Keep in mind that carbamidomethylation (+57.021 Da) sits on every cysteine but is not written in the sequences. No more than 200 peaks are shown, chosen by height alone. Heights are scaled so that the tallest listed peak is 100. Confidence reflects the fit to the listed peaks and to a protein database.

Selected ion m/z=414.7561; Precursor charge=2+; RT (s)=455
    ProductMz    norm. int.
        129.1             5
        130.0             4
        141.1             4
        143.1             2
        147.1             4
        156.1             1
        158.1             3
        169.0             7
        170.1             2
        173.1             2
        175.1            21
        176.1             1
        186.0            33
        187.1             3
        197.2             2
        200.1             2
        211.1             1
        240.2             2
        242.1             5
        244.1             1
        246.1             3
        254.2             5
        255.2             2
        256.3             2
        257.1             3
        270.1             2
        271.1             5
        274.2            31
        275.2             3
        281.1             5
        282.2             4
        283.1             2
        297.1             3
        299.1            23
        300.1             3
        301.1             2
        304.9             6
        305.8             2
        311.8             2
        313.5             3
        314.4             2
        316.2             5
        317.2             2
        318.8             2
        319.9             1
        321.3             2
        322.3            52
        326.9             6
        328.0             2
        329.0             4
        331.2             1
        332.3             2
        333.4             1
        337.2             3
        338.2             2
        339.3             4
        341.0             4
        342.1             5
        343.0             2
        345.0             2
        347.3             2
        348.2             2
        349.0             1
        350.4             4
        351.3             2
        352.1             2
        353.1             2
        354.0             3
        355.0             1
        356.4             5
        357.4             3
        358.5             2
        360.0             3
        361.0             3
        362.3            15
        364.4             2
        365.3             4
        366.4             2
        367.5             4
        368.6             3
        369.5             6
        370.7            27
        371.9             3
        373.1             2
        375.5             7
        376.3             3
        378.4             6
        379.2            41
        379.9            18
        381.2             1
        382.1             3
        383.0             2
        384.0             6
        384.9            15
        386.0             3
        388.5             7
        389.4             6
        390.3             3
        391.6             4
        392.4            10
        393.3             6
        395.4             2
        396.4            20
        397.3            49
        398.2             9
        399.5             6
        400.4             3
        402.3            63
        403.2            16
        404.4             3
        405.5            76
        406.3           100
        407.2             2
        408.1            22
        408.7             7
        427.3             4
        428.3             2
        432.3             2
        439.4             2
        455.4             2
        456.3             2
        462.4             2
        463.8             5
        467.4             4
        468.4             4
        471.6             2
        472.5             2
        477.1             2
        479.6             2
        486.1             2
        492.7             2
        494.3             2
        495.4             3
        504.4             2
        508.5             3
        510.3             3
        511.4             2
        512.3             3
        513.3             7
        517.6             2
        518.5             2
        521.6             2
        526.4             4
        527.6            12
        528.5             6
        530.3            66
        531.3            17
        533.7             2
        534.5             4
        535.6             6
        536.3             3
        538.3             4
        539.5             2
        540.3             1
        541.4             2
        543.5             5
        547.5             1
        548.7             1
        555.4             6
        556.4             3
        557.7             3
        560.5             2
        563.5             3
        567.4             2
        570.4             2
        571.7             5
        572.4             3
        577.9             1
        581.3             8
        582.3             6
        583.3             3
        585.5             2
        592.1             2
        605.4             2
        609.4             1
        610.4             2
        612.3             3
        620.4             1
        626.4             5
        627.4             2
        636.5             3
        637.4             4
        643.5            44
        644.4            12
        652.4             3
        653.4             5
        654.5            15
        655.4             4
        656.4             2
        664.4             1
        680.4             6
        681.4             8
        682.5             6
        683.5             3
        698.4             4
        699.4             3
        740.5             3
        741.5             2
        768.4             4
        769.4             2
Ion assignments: y1 175.1, y2 274.2, y3 402.3, y4 530.3, y5 643.5, y5++ 322.3, y6++ 379.2, b2 186.0, b3 299.1, b4 427.3, b5 555.4, b6 654.5, b2-NH3 169.0, b3-H2O 281.1, prec-H2O++ 405.5, y3 isotope 403.2, y4 isotope 531.3, y5 isotope 644.4, b6 isotope 655.4
Peptide matches:
- ANLQKVR [confident, 99%]
Calculated monoisotopic mass: 827.4977 Da
Error: -0.1 ppm
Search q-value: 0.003
Organism: Bacillus subtilis
Measured neutral mass: 827.498 Da
Cleavage: one end was not made by the enzyme
Residues the ladder does not order: none

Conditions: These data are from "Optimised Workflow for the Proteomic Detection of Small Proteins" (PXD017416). The biological material was derived from Bacillus subtilis subsp. subtilis str. 168. Experimental condition: strain: 168 trp+; material: cells (intracellular proteins); extract: Arg-C digest; method: LTQ Orbitrap Elite, CID. Method used for fragmentation: CID. Low-resolution MS/MS; allow 0.5 m/z on fragment masses.